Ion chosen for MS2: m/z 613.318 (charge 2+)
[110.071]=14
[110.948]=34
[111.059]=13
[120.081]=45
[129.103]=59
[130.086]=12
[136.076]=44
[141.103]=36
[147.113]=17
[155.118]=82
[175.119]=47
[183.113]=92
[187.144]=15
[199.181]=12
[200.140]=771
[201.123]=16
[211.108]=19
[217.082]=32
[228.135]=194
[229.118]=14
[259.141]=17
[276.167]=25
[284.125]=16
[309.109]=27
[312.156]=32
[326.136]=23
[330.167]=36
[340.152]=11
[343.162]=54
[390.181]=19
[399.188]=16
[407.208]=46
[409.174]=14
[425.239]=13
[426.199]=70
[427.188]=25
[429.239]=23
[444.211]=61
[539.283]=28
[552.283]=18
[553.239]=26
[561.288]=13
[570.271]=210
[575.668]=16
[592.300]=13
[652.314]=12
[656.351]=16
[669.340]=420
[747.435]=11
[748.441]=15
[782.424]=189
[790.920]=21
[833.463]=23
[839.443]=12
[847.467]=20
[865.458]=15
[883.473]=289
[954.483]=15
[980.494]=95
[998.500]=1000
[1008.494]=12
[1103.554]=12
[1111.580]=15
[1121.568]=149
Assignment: NIDTIVYMTR
P(correct): 0.50
Close rivals: NLDTLVYMTR (prob. 0.50)
Assignments, taking the likeliest candidate:
* 136.08 = imm Y
* 175.12 = y1+
* 200.14 = a2+
* 201.12 = internal ID-CO
* 211.11 = b2-NH3+
* 217.08 = internal DT
* 228.14 = b2+
* 229.12 = internal ID
* 259.14 = y2-NH3+
* 276.17 = y2+
* 312.16 = internal IDT-H2O
* 326.14 = b3-NH3+
* 330.17 = internal IDT
* 343.16 = b3+
* 390.18 = y3-NH3+
* 407.21 = y3+
* 426.20 = b4-H2O+
* 427.19 = b4-NH3+
* 444.21 = b4+
* 539.28 = b5-H2O+
* 570.27 = y4+
* 652.31 = y5-NH3+
* 669.34 = y5+
* 782.42 = y6+
* 865.46 = y7-H2O+
* 883.47 = y7+
* 980.49 = y8-H2O+
* 998.50 = y8+
* 1111.58 = y9+

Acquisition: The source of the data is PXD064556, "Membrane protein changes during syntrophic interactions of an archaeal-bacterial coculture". The study's record names Nitratidesulfovibrio vulgaris str. Hildenborough and Methanococcus maripaludis S2. Experimental condition: treatment: monoculture; material: whole cells; medium: CCMA medium, anaerobic, 37 °C; time: stationary phase. enzyme=trypsin. Peptides were fragmented with HCD and the spectra were recorded on Orbitrap Exploris 480.